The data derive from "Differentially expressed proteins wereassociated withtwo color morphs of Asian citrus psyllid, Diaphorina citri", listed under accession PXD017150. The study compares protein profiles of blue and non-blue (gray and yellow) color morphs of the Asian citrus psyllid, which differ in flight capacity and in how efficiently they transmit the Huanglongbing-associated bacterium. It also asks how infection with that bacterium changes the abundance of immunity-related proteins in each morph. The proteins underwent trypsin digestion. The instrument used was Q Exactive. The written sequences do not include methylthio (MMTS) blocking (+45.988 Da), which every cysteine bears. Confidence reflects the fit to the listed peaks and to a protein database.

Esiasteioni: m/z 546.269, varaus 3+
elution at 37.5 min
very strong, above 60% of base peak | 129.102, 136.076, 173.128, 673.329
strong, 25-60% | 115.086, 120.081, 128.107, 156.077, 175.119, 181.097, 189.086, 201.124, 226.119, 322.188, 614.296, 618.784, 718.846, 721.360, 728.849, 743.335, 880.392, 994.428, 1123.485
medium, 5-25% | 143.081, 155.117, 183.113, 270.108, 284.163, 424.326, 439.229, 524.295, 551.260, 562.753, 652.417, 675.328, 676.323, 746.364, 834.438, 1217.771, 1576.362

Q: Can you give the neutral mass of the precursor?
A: Neutral mass: 1635.785 Da; formula: (m/z − 1.00728) × 3.

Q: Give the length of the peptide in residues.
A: Number of residues: 13.

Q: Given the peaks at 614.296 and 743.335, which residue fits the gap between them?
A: They sit 129.039 apart, and that matches glutamate (E) (residue mass 129.043).

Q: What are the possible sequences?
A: VTSLIENHEYEFR
Posterior probability: 0.99

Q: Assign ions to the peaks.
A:
- imm. F, 120.081
- imm. Y, 136.076
- a2, 173.128
- y1, 175.119
- b2-H2O, 183.113
- int TS, 189.086
- b2, 201.124
- y3++, 226.119
- y2, 322.188
- b8-NH3++, 439.229
- y4, 614.296
- y9++, 618.784
- y10++, 675.328
- y11++, 718.846
- y5, 743.335
- y6, 880.392
- y7, 994.428
- y8, 1123.485

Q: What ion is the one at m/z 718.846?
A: The peak at m/z 718.846 belongs to y11++, i.e. the last 11 residues (SLIENHEYEFR), charge 2+.

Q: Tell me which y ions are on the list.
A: y1, y2, y3, y4, y5, y6, y7, y8, y9, y10 and y11.

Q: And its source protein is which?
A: LOW QUALITY PROTEIN: twitchin-like (LOC103512392, A0A3Q0IZK0), residues 6079 to 6091; the same sequence is also encoded elsewhere (other genes: 1).